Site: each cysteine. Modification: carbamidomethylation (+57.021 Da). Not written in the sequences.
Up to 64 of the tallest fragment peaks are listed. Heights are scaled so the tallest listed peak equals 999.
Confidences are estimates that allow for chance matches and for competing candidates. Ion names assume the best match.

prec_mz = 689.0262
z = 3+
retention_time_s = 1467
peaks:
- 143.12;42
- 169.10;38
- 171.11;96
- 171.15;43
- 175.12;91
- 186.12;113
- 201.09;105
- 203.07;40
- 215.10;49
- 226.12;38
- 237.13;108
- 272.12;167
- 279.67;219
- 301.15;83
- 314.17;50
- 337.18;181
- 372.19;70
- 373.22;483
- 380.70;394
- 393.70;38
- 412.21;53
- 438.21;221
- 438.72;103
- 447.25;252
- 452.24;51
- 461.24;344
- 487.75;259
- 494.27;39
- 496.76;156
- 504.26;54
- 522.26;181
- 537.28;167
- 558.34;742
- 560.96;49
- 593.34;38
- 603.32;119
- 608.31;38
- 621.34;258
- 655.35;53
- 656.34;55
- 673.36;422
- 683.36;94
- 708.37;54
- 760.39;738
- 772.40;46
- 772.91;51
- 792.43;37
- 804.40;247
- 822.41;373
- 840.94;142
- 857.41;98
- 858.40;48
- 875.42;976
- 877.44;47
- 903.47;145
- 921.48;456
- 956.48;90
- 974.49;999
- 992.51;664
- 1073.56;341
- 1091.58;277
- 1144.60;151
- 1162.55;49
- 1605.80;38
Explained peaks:
175.12  y1 +R
373.22  y3 +PT
558.34  y5 +GK
279.67  y5++
673.36  y6 +N[+0.9840]
337.18  y6++
760.39  y7 +S
380.70  y7++
875.42  y8 +D
438.21  y8++
974.49  y9 +V
487.75  y9++
1073.56  y10 +V
537.28  y10++
1144.60  y11 +A
772.40  y15++
840.94  y16++ +H
201.09  b2 +EA
272.12  b3 +A
522.26  b5 +LH
621.34  b6 +V
708.37  b7 +S
822.41  b8 +N
921.48  b9 +V
461.24  b9++
992.51  b10 +A
496.76  b10++
1091.58  b11 +V
655.35  y6-H2O
656.34  y6-NH3
372.19  y7-NH3++
857.41  y8-H2O
858.40  y8-NH3
956.48  y9-H2O
504.26  b5-H2O
603.32  b6-H2O
804.40  b8-H2O
903.47  b9-H2O
452.24  b9-H2O++
494.27  a5
593.34  a6
683.36  precursor-NH3+++
143.12  internal VA-CO
171.11  internal VA
186.12  internal GK
203.07  internal DS
215.10  internal VD
237.13  internal HV
301.15  internal VSN
314.17  internal VVD
772.91  y15++ M+1
Best hit: EAALHVSNVAVVDSN[+0.9840]GKPTR
Est. probability: 99%
Formula: C87H145N27O31
Calculated mass: 2064.0600 Da
Precursor error: -1.6 ppm
Cleavages seen: 16 of 19
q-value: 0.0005
Protein: Large ribosomal subunit protein uL24 (rplX, B8H4E5)
Location: 62-81
Taxon: Caulobacter vibrioides

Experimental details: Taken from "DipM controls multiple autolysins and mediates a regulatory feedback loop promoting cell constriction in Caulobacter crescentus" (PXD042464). Derived from Caulobacter vibrioides. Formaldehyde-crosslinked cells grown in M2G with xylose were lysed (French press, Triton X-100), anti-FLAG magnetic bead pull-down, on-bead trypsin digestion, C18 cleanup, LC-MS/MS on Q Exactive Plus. Experimental condition: strain: NA1000 derivative; material: cells; extract: anti-FLAG co-immunoprecipitation after formaldehyde crosslinking. Proteins were subjected to digestion with trypsin. Mass spectrometer: Q Exactive Plus. Fragmentation method: HCD.